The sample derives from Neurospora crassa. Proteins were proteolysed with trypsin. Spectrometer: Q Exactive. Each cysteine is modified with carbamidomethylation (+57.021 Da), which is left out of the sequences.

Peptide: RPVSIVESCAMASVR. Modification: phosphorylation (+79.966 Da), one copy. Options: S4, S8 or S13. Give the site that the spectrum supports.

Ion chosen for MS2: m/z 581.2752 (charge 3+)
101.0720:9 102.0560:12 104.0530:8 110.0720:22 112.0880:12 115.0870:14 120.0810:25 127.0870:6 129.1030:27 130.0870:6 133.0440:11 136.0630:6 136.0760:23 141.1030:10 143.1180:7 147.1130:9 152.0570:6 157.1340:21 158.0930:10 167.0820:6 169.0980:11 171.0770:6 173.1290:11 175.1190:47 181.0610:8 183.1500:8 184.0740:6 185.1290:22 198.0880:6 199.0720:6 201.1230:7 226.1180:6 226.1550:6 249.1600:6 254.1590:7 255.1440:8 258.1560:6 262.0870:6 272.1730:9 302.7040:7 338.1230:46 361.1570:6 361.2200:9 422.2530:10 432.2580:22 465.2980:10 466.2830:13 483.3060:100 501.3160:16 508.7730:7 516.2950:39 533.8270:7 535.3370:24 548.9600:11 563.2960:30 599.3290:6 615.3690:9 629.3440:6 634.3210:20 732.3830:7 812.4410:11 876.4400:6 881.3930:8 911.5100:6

What is seen for b6 at 732.3830 and y8 at 881.3930 fits S4 and does not fit S8. Ion evidence (y3 at 361.2200, y4 at 432.2580 and y5 at 563.2960) fits S4, not S13. Result: site S4, RPVS[Phospho]IVESCAMASVR.

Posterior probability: 98%
Ions assigned: imm. E at 102.0560 | imm. M at 104.0530 | imm. R-NH3 at 112.0880 | imm. C(cam) at 133.0440 | y1-NH3 at 158.0930 | y1 at 175.1190 | b2 at 254.1590 | int. AMAS at 361.1570 | y3 at 361.2200 | b4-H3PO4 at 422.2530 | y4 at 432.2580 | b5-H3PO4 at 535.3370 | y5 at 563.2960 | b6 at 732.3830 | y8 at 881.3930